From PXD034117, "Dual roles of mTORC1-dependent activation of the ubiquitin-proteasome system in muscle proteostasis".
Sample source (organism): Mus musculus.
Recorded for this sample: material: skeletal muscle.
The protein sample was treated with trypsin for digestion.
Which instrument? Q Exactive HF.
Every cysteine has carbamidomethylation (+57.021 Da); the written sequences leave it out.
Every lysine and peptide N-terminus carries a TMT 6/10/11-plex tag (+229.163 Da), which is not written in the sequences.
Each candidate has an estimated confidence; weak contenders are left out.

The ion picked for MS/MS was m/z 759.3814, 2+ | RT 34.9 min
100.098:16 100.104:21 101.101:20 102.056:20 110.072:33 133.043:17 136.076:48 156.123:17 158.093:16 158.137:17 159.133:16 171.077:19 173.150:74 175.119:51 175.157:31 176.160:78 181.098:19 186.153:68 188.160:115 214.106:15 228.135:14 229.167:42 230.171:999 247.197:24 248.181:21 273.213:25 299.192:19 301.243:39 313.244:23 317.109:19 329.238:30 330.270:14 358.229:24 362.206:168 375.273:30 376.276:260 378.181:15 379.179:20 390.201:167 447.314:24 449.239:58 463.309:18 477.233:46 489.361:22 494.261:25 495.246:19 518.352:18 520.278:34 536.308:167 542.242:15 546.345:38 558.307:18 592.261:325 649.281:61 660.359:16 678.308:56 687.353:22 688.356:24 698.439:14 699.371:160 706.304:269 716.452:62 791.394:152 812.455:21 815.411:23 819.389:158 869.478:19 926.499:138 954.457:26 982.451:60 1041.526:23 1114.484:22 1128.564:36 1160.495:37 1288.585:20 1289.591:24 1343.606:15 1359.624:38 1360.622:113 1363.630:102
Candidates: {"CSDGGIYCK": "99%"}
Mods: only the fixed ones | Share of listed intensity explained: 67% | Bonds covered: 8 of 8 | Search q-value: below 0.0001 | Stretches of unproven order: none
Explained peaks:
133.04,immonium C(cam)
136.08,immonium Y
228.14,internal GGI
230.17,tag ion
317.11,internal SDGG
362.21,a1
376.28,y1
390.20,b1
449.24,a2
477.23,b2
536.31,y2
592.26,b3
649.28,b4
678.31,a5
699.37,y3
706.30,b5
791.39,a6
812.46,y4
819.39,b6
869.48,y5
926.50,y6
954.46,a7
982.45,b7
1041.53,y7
1128.56,y8